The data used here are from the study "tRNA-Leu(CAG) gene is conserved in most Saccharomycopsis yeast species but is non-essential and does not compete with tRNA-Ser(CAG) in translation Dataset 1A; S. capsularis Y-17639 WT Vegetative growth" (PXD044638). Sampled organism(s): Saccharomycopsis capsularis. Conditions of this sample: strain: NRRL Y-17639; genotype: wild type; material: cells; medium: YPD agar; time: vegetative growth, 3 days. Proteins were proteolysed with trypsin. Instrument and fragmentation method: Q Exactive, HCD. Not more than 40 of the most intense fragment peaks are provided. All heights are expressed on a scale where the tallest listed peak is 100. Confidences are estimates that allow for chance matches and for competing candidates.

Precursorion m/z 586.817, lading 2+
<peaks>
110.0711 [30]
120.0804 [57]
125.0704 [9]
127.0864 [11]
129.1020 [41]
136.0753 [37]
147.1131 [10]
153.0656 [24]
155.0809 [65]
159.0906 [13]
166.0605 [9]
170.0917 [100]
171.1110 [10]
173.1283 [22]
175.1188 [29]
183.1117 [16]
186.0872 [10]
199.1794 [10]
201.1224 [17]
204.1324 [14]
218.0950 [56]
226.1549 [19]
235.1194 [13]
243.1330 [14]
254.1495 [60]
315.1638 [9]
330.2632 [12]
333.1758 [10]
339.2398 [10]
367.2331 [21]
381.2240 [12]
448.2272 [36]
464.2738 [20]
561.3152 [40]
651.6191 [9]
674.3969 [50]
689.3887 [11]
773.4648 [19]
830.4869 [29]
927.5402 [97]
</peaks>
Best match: NMPGVLIAMAR, very strong, 99%
PTMs: none; Share of listed intensity explained: 42%; Source protein: dihydroxy-acid dehydratase (DASC09_048120, A0AAV5QSD2); Precursor neutral mass: 1171.619 Da
Peaks accounted for: 175.12 = y1, 448.23 = y4, 561.32 = y5, 674.40 = y6, 773.46 = y7, 830.49 = y8, 927.54 = y9, 464.27 = y9^2+, 218.10 = a2, 254.15 = internal PGV, 367.23 = internal PGVL